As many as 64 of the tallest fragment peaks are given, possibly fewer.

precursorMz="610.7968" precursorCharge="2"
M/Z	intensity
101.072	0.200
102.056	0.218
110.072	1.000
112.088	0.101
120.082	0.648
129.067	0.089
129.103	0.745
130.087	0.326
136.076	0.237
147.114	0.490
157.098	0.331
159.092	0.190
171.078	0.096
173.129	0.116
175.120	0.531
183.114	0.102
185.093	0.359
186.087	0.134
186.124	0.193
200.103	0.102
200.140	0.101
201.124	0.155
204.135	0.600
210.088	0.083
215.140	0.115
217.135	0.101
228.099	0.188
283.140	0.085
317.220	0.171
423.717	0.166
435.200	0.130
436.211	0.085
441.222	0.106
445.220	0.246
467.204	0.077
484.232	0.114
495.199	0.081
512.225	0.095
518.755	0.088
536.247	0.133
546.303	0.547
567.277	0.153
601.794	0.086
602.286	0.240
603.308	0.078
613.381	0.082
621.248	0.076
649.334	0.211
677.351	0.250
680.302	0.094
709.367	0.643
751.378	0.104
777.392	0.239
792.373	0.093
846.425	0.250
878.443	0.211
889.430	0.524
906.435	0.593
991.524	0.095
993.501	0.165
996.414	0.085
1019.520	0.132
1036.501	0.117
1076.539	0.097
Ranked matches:
#1 SPFPDHVHER, 99%
Elemental formula: C54H77N17O16
Precursor mass error: +4.6 ppm
Cleavages seen: 7 of 9
Order not shown by the fragments: H6-V7, H8-E9
Peak annotations: 102.06 (E immonium) | 110.07 (H immonium) | 112.09 (R-NH3 immonium) | 120.08 (F immonium) | 157.10 (a2) | 175.12 (y1) | 185.09 (b2) | 436.21 (y7-H2O^2+) | 441.22 (y3) | 445.22 (y7^2+) | 518.76 (y8^2+) | 567.28 (y9^2+) | 601.79 (precursor-H2O^2+) | 602.29 (precursor-NH3^2+) | 677.35 (y5) | 792.37 (y6) | 889.43 (y7) | 1036.50 (y8)

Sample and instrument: Sample source (organism): Candida albicans. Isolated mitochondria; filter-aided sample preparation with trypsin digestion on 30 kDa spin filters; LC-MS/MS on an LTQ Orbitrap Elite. Experimental condition: material: isolated mitochondria; extract: FASP trypsin digest. The protease here was trypsin. Acquired on LTQ Orbitrap Elite with HCD.